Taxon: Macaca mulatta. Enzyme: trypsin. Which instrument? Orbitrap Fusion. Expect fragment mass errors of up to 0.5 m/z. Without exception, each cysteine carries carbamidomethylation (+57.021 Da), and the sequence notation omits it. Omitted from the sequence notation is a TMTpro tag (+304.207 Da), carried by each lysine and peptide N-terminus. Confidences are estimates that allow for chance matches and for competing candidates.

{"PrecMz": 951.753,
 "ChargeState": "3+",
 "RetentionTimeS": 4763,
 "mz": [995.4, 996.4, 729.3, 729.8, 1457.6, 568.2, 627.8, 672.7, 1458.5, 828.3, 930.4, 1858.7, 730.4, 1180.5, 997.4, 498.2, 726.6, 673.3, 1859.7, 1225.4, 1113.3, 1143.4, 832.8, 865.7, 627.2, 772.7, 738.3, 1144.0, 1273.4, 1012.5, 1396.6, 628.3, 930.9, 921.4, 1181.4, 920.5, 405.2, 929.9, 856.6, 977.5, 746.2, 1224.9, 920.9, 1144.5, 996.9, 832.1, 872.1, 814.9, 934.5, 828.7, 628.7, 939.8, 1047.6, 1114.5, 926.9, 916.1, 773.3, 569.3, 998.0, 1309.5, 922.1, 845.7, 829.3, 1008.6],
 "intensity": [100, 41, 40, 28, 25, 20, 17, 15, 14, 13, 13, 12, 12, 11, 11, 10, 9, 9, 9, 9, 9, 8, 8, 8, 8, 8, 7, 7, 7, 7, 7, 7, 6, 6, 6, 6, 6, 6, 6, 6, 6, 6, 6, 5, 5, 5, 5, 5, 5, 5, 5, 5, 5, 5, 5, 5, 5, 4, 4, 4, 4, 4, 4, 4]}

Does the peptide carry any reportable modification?
No, none.

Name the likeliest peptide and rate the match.
GCGCCLTCALSEGQPCGIYTER (almost certain)

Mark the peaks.
y3 405.2 | y8 2+ 498.2 | y4 568.2 | y4 13C 569.3 | b9 2+ 672.7 | b10 2+ 729.3 | y6 738.3 | b11 2+ 772.7 | b12-H2O 2+ 828.3 | b13 2+ 865.7 | b14-H2O 2+ 920.9 | b14 2+ 929.9 | y8 995.4 | y8 13C 996.4 | b7 1113.3 | b7 13C 1114.5 | b18 2+ 1143.4 | y10 1180.5 | y10 13C 1181.4 | b19 2+ 1225.4 | b8 1273.4 | y11 1309.5 | y12 1396.6 | b10 1457.6 | b10 13C 1458.5 | b14 1858.7 | b14 13C 1859.7

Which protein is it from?
Insulin-like growth factor-binding protein 3 (IGFBP3, I0FH47), residues 66 to 87.

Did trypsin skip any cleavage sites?
No missed cleavages.

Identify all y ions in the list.
y3, y4, y6, y8, y10, y11 and y12.

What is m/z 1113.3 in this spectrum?
What appears at m/z 1113.3 is b7, namely the first 7 residues (GCGCCLT), charge 1+.